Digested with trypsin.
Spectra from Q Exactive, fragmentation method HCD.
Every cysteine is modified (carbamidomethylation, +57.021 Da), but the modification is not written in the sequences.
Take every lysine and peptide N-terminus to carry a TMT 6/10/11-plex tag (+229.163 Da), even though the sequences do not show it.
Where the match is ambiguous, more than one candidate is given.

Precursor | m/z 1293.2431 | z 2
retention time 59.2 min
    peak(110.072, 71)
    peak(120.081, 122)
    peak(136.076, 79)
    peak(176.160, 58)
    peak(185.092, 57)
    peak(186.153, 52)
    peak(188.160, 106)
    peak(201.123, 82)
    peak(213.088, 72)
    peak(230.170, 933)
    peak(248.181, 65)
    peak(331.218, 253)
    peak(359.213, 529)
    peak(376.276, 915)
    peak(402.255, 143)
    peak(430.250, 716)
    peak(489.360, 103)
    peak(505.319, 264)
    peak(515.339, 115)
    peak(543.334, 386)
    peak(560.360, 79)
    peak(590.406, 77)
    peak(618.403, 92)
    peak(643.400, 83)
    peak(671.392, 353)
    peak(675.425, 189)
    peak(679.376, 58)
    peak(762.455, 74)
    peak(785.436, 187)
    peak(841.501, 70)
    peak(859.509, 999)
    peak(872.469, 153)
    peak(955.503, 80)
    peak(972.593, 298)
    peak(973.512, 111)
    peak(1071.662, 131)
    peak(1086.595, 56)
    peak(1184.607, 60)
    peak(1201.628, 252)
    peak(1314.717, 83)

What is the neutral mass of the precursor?
Taking the proton mass 1.00728 off the m/z and then multiplying by 2 gives 2584.472 Da.

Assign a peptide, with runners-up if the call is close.
EALQNSTLDITVVLPSGLEK
P(correct): 99%

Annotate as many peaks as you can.
mz,ion
376.28,y1 +K
505.32,y2 +E
618.40,y3 +L
675.43,y4 +G
762.46,y5 +S
859.51,y6 +P
972.59,y7 +L
1071.66,y8 +V
359.21,b1 +E
430.25,b2 +A
543.33,b3 +L
671.39,b4 +Q
785.44,b5 +N
872.47,b6 +S
973.51,b7 +T
1086.60,b8 +L
1201.63,b9 +D
1314.72,b10 +I
841.50,y6-H2O
955.50,b7-H2O
1184.61,b9-NH3
331.22,a1
402.26,a2
515.34,a3
643.40,a4
185.09,int(PS)
201.12,int(TV)
230.17,intact tag

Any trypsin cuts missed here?
None.